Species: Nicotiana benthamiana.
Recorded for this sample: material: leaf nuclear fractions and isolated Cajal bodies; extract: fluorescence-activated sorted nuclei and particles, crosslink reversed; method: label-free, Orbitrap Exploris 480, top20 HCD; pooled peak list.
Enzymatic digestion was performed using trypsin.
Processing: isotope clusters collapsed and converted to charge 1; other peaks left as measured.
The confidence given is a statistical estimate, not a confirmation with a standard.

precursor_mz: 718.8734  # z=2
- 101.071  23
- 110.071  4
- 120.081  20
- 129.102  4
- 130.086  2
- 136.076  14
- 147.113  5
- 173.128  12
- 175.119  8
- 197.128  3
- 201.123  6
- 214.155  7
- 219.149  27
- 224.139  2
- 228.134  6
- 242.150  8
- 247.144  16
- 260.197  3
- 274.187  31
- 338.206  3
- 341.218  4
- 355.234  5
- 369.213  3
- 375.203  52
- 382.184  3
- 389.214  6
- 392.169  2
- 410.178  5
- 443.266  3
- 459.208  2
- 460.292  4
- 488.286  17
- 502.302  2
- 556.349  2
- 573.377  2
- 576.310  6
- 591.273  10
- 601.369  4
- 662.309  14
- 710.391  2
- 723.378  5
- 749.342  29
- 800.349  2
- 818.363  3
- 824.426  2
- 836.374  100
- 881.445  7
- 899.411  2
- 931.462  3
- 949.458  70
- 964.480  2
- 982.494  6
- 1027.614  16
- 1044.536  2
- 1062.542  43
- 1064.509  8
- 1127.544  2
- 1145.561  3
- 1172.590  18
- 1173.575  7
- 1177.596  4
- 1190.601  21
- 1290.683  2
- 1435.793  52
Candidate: FVQLLSSASDDVR
Probability correct: 0.99
Modified residues: none
Chemical formula: C62H101N17O22
Explained intensity: 76%
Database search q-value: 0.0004
Identified fragments: y1 = 175.119 | y2 = 274.187 | y3 = 389.214 | y5 = 591.273 | y6 = 662.309 | y7 = 749.342 | y8 = 836.374 | y9 = 949.458 | y10 = 1062.542 | y11 = 1190.601 | b2 = 247.144 | b3 = 375.203 | b4 = 488.286 | b5 = 601.369 | y8-H2O = 818.363 | y8-NH3^2 = 410.178 | y10-H2O = 1044.536 | y11-H2O = 1172.590 | y11-NH3 = 1173.575 | a2 = 219.149 | a4 = 460.292 | a5 = 573.377 | int LS-CO = 173.128 | int LS = 201.123 | int QL-CO = 214.155 | int VQ = 228.134 | int QL = 242.150 | int VQL = 341.218 | int QLL = 355.234 | imm. Q = 101.071 | imm. F = 120.081